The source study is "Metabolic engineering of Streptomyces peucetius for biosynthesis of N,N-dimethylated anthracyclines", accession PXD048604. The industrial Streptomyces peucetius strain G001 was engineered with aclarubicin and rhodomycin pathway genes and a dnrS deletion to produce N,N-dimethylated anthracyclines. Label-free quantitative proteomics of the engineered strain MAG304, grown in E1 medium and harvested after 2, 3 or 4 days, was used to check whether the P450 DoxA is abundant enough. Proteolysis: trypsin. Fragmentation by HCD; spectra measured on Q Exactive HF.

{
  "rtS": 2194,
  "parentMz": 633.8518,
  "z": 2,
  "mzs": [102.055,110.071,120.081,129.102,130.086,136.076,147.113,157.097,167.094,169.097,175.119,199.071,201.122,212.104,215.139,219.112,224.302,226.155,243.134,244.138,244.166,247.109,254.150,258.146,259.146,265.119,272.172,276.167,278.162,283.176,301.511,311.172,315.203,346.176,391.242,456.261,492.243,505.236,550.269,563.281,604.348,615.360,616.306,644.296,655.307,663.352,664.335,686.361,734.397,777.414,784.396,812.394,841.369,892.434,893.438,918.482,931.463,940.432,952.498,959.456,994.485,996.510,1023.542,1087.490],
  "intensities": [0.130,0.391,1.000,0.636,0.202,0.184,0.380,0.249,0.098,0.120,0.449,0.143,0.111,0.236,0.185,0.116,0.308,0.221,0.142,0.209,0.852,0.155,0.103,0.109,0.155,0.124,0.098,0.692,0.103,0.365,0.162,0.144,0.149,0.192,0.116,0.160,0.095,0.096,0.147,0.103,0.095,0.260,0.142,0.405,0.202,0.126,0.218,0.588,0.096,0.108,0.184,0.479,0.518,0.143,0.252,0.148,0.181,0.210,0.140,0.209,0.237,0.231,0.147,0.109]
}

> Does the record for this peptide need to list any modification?
Yes. To report: carbamidomethylation on H5.

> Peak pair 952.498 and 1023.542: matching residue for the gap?
Gap 71.044: alanine (A), residue mass 71.037.

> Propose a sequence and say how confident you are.
1. GVAQH[+57.0215]IAAFAPK (prob. 90%)

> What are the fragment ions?
110.071 is immonium H, 120.081 is immonium F, 129.102 is a2, 130.086 is y1-NH3, 147.113 is y1, 157.097 is b2, 226.155 is y2-H2O, 244.166 is y2, 315.203 is y3, 456.261 is y8 2+, 550.269 is b5, 604.348 is y6, 663.352 is b6, 734.397 is b7, 952.498 is b9, 1023.542 is b10

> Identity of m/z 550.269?
The signal at m/z 550.269 is annotated b5: the first 5 residues (GVAQH), charge 1+.

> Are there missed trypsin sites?
Missed cleavages: none.

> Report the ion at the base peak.
m/z 120.081 represents immonium F, namely the immonium ion of phenylalanine.

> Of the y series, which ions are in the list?
y1, y2, y3, y6 and y8.